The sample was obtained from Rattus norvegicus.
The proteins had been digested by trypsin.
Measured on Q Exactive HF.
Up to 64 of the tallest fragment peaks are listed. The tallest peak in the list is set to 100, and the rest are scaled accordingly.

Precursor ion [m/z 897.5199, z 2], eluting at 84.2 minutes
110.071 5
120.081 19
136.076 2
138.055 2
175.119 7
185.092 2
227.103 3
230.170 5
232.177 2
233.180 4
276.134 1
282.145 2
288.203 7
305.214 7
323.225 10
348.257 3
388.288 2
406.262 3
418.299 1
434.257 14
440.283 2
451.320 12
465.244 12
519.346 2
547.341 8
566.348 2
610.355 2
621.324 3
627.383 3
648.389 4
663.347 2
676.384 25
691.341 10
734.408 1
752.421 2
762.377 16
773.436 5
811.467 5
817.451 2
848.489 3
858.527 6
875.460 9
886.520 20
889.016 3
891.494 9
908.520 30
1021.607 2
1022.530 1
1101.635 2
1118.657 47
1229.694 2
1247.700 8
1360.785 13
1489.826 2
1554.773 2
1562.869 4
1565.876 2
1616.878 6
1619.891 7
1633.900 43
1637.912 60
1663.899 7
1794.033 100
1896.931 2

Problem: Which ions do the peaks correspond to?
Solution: 175.119 = y1 +R; 288.203 = y2 +L; 627.383 = y5 +PLE; 811.467 = y7 +PS; 908.520 = y8 +P; 1021.607 = y9 +L; 1118.657 = y10 +P; 1247.700 = y11 +E; 1360.785 = y12 +L; 434.257 = b1 +(tmtpro)-E; 547.341 = b2 +L; 676.384 = b3 +E; 773.436 = b4 +P; 886.520 = b5 +L; 610.355 = y5-NH3; 891.494 = y8-NH3; 1101.635 = y10-NH3; 1229.694 = y11-H2O; 406.262 = a1; 519.346 = a2; 648.389 = a3; 858.527 = a5; 1794.033 = prec; 282.145 = internal PPS; 621.324 = internal PPSPLE; 305.214 = whole tag

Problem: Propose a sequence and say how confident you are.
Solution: (tmtpro)-ELEPLPPSPLELR
Certainty: secure
Next best: none

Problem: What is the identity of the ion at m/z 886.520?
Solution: The peak at m/z 886.520 belongs to b5, i.e. the first 5 residues (ELEPL), charge 1+.

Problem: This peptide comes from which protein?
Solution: Adhesion G protein-coupled receptor B1 (Adgrb1, C0HL12), residues 1540 to 1552.

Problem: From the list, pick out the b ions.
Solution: b1, b2, b3, b4 and b5.